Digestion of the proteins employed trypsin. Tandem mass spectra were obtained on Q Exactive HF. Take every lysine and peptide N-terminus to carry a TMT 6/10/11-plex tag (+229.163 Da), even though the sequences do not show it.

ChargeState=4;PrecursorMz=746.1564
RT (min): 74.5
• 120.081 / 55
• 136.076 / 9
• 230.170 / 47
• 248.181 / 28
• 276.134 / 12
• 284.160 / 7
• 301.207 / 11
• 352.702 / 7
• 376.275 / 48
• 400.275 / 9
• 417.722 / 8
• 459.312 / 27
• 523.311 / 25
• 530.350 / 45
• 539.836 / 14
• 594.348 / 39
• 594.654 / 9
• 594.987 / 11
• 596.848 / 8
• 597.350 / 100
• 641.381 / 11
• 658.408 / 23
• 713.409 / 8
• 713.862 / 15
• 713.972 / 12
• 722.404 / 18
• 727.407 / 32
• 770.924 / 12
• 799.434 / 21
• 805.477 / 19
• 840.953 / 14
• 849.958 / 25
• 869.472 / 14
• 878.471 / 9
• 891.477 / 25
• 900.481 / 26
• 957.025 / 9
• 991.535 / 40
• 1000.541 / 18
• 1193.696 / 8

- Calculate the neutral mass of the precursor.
  Neutral mass = 4 × (m/z − 1.00728) = 2980.596 Da.

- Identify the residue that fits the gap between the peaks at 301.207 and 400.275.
  The spacing of 99.068 matches valine (V), whose residue mass is 99.068.

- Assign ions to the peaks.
  376.275 (y1) | 523.311 (y2) | 594.348 (y3) | 722.404 (y4) | 869.472 (y5) | 301.207 (b1) | 400.275 (b2) | 539.836 (b6 2+) | 1193.696 (b7) | 597.350 (b7 2+) | 727.407 (b9 2+) | 770.924 (b10 2+) | 799.434 (b11 2+) | 849.958 (b12 2+) | 900.481 (b13 2+) | 957.025 (b14 2+) | 1000.541 (b15 2+) | 459.312 (y2-CH4SO) | 530.350 (y3-CH4SO) | 658.408 (y4-CH4SO) | 805.477 (y5-CH4SO) | 840.953 (b12-H2O 2+) | 891.477 (b13-H2O 2+) | 991.535 (b15-H2O 2+) | 276.134 (internal FQ) | 120.081 (Imm-F) | 136.076 (Imm-Y) | 230.170 (intact tag)

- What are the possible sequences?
  AVTGYKDPYSGTTISLFQAM[+15.9949]K
ID confidence: 99%

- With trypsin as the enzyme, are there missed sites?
  Missed cleavage count: 1; located after K6.

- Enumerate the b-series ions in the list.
  b1, b2, b6, b7, b9, b10, b11, b12, b13, b14 and b15.

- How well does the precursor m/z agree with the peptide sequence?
  Using the theoretical m/z of 746.1620, one obtains an error of -7.5 ppm.

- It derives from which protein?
  Plectin (PLEC, A0A9L0RSR0), residues 3662 to 3682.